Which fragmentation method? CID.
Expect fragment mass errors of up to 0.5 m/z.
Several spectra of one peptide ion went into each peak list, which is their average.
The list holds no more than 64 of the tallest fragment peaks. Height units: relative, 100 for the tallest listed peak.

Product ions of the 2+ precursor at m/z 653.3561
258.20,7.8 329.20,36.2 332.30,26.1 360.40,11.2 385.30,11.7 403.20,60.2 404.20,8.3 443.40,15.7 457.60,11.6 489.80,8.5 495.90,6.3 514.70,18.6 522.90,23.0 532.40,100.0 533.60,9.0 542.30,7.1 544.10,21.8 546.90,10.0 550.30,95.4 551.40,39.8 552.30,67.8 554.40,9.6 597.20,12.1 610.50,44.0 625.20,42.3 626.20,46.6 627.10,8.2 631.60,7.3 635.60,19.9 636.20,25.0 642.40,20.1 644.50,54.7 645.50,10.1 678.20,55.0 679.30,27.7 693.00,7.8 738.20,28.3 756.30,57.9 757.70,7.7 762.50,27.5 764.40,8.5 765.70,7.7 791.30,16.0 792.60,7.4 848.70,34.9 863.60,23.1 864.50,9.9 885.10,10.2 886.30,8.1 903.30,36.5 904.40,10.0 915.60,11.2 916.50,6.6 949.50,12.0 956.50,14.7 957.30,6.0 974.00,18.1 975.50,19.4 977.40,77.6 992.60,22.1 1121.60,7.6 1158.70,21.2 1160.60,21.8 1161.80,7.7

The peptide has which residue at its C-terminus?
Lysine, K.

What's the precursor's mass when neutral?
1304.698 Da, calculated as (m/z − 1.00728) × 2.

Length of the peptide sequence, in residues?
The peptide is 12 residues long.

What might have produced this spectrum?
{"ALEETVLFAGQK": "99%"}

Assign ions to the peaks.
532.40 -> y5-H2O; 550.30 -> y5; 403.20 -> y4; 756.30 -> b7; 644.50 -> precursor-H2O^2; 551.40 -> y5 M+1; 903.30 -> b8; 762.50 -> y7; 332.30 -> y3 or y6^2; 863.60 -> y8; 992.60 -> y9; 544.10 -> b5; 975.50 -> y9-NH3; 443.40 -> b4; 956.50 -> b9-H2O; 385.30 -> y4-H2O; 904.40 -> b8 M+1; 864.50 -> y8 M+1; 533.60 -> y5-H2O M+1; 404.20 -> y4 M+1; 258.20 -> y2-NH3; 1121.60 -> y10

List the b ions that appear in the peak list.
b4, b5, b7 and b8.